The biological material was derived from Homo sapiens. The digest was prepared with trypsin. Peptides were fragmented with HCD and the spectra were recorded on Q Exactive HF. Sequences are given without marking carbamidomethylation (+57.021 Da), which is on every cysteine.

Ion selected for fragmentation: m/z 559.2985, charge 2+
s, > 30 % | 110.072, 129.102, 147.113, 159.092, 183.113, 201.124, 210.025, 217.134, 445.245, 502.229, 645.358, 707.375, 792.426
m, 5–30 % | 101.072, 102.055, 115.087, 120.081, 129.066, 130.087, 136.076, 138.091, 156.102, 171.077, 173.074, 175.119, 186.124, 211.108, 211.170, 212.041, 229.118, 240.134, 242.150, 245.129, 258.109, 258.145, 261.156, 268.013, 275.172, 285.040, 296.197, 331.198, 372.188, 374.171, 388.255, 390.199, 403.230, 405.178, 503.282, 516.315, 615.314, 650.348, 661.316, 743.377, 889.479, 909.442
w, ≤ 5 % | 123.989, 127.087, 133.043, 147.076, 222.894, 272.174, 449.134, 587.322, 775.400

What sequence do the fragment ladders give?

The neutral mass calculated from the precursor m/z 559.2985 and charge 2+ is 1116.582 Da.

y ions read from the C-terminal end; the starting point is water plus a proton (19.018):
y1 147.113: +128.095 = K
y2 275.172: +128.059 = Q
y3 388.255: +113.083 = L/I
y4 516.315: +128.060 = Q
y5 645.358: +129.043 = E
y6 792.426: +147.068 = F
y7 889.479: +97.053 = P
Going from the last y ion to the whole peptide (MH+): 228.11 = a gap that fits D + L/I, or E + V, or M + P (order open)

That gives {228.11}PFEQLQK; these steps do not settle the rest. Each L may be isoleucine.

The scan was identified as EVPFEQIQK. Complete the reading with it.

Gap 228.11 -> EV (228.111)
The peptide's calculated mass is 1116.582 Da.

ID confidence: 0.99
Ion assignments:
m/z 101.072: imm Q
m/z 102.055: a1
m/z 120.081: imm F
m/z 129.102: y1-H2O
m/z 130.087: y1-NH3
m/z 147.113: y1
m/z 201.124: a2
m/z 211.108: b2-H2O
m/z 229.118: b2
m/z 258.145: y2-NH3
m/z 275.172: y2
m/z 374.171: int PFE
m/z 388.255: y3
m/z 405.178: int FEQ
m/z 445.245: y7²⁺
m/z 502.229: int PFEQ
m/z 516.315: y4
m/z 615.314: int PFEQI
m/z 645.358: y5
m/z 743.377: int PFEQIQ
m/z 775.400: y6-NH3
m/z 792.426: y6
m/z 889.479: y7